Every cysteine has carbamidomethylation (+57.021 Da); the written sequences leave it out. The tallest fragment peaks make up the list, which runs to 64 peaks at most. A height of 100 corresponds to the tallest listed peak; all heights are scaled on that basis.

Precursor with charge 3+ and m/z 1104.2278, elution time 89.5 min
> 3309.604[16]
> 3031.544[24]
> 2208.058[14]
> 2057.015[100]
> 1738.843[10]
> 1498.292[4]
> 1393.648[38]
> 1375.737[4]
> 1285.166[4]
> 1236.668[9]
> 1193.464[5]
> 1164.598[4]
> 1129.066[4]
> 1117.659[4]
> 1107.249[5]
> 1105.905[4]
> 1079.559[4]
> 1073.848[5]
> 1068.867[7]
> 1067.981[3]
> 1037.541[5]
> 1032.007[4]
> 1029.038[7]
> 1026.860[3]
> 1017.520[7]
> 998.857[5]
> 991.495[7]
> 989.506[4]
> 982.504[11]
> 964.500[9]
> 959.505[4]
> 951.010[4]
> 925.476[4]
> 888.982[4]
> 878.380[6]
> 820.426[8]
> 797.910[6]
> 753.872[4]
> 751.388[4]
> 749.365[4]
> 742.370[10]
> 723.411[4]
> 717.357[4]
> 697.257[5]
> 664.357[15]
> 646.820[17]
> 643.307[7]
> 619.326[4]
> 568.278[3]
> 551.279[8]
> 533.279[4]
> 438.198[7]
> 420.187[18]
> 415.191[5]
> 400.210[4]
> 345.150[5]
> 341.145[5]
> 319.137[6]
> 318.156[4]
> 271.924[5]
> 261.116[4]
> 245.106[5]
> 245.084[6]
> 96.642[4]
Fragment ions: 319.137 -> y(3) +GWG | 420.187 -> y(4) +T | 533.279 -> y(5) +I | 1393.648 -> y(12) | 753.872 -> y(13)++ +L | 2057.015 -> y(19) | 1129.066 -> y(21)++ +SL | 1164.598 -> y(22)++ +A | 1285.166 -> y(24)++ +QL | 643.307 -> b(7) | 742.370 -> b(8) +V | 1037.541 -> b(11)-NH3 | 1236.668 -> b(13)-H2O | 3031.544 -> b(30)-H2O | 341.145 -> int PAGD | 438.198 -> int PPAGD | 551.279 -> int PPAGDI
Peptide: SAQLGDAVQLASLPPAGDILPNKTPCYITGWG - 90%
PTMs: only the fixed ones | Chemical formula: C148H232N38O46S | Error: -2.7 ppm | Matched intensity: 47% | Backbone bonds with an ion: 10 of 31 | Protein's organism: Homo sapiens | Cleavage: one end was not made by the enzyme | Residues whose order the peaks leave open: S1-A7, Q9-L10, S12-L13, P14-I19, P21-Y27, G30-G32

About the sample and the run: Digest: trypsin.